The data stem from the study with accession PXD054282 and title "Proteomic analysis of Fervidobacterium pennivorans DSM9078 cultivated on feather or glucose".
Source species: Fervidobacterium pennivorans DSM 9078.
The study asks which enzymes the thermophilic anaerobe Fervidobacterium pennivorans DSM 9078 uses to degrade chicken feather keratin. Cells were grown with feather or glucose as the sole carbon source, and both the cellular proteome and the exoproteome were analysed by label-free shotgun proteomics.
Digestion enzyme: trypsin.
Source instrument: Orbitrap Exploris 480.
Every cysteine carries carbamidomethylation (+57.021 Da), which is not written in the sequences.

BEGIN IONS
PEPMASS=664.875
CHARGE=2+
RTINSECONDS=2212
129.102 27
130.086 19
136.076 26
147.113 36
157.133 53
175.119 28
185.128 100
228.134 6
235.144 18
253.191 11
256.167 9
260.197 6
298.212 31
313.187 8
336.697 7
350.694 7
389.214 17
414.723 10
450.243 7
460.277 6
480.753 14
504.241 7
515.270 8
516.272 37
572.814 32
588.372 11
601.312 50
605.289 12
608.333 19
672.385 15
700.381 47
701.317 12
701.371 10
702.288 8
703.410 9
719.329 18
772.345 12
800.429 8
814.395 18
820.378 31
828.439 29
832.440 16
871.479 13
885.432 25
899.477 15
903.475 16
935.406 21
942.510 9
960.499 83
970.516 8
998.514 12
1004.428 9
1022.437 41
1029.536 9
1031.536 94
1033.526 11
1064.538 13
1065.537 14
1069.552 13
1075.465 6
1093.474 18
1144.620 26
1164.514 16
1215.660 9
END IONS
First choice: IAIAGAEDKEAIK (99%)
Modifications: none | Explained intensity: 51% | Bond coverage: 11 of 12 | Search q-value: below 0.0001 | From protein: Phosphotransacetylase (Ferpe_2063, H9UF16) | Protein's organism: Fervidobacterium pennivorans | Neutral mass: 1327.735 Da
Peak labels: 129.102 (y1-18) | 130.086 (y1-17) | 147.113 (y1) | 157.133 (a2) | 185.128 (b2) | 256.167 (internal-AIA) | 260.197 (y2) | 298.212 (b3) | 313.187 (internal-AIAG) | 460.277 (y4) | 480.753 (y9(2+)) | 516.272 (y10(2+)) | 572.814 (y11(2+)) | 588.372 (y5) | 608.333 (y12(2+)) | 832.440 (y7) | 903.475 (y8) | 960.499 (y9) | 970.516 (a10) | 998.514 (b10) | 1031.536 (y10) | 1069.552 (b11) | 1144.620 (y11) | 1215.660 (y12)